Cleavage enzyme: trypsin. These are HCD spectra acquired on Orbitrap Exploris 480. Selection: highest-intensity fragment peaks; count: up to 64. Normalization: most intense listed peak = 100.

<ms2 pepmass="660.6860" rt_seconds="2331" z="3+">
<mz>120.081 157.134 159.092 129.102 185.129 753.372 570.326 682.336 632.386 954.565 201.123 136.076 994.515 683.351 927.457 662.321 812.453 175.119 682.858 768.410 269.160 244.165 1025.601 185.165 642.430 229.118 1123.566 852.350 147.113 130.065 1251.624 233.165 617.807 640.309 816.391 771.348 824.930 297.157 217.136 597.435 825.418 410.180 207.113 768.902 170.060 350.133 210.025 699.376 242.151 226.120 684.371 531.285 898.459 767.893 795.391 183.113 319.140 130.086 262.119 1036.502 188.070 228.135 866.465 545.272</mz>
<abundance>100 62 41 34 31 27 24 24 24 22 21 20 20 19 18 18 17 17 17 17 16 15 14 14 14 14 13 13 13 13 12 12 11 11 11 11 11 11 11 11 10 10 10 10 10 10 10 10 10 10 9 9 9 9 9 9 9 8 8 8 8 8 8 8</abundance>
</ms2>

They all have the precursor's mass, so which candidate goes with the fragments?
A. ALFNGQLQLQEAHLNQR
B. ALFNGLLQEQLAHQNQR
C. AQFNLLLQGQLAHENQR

Selected: B, ALFNGLLQEQLAHQNQR.

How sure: 0.99
Peak labels:
- 175.119: y(1)
- 545.272: y(4)
- 682.336: y(5)
- 753.372: y(6)
- 866.465: y(7)
- 994.515: y(8)
- 1123.566: y(9)
- 1251.624: y(10)
- 682.858: y(11)^2
- 767.893: y(13)^2
- 824.930: y(14)^2
- 898.459: y(15)^2
- 185.129: b(2)
- 617.807: y(10)-NH3^2
- 157.134: a(2)
- 319.140: internal-FNG
- 120.081: imm(F)